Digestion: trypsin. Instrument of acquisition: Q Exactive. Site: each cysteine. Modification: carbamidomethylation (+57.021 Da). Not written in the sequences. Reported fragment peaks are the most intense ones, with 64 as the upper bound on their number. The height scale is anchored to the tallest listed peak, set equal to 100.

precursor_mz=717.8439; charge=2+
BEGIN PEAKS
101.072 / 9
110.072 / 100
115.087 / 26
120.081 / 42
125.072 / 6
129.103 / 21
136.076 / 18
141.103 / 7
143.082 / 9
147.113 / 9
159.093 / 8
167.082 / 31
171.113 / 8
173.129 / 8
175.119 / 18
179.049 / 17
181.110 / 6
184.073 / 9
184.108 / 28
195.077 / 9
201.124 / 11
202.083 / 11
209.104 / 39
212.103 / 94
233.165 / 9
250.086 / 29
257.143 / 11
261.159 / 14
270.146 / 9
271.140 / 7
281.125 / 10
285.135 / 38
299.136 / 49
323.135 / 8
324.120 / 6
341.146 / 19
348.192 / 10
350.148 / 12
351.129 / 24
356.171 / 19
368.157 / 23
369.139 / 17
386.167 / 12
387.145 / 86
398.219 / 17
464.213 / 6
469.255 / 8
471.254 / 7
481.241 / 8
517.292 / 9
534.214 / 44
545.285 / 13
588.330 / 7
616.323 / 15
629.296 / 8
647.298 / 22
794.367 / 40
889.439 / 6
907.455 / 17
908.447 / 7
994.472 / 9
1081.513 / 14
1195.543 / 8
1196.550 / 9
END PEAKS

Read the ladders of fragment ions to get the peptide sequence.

Precursor: m/z 717.8439; charge: 2+; neutral mass: 1433.673 Da.

y ladder (C-terminus first), start = water + proton (19.018):
y1 179.049: +160.031 = C(+57.02)
y2 250.086: +71.037 = A
y3 387.145: +137.059 = H
y4 534.214: +147.069 = F
y5 647.298: +113.084 = L/I
y6 794.367: +147.069 = F
y7 907.455: +113.088 = L/I
y9 1081.513: +174.058 = perhaps S + S
Last y -> MH+ (whole peptide): 353.17 = a gap that this step does not resolve

Sequence with mass gaps: {353.17}{174.058}LFLFHAC. Read L as L or I.

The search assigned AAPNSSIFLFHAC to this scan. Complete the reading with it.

353.17: AAPN, 353.170 by calculation
174.058: SS, 174.064 by calculation
Peptide mass: 1433.676 Da (calculated).

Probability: 0.99
Marked peaks:
mz,ion
110.072,H immonium
115.087,a2
120.081,F immonium
125.072,b2-H2O
143.082,b2
179.049,y1
250.086,y2
281.125,int PNS-H2O
299.136,int PNS
348.192,int SIF
356.171,int FHA
386.167,int PNSS
387.145,y3
398.219,int LFH
469.255,int LFHA
534.214,y4
545.285,int FLFH
647.298,y5
794.367,y6
907.455,y7
1081.513,y9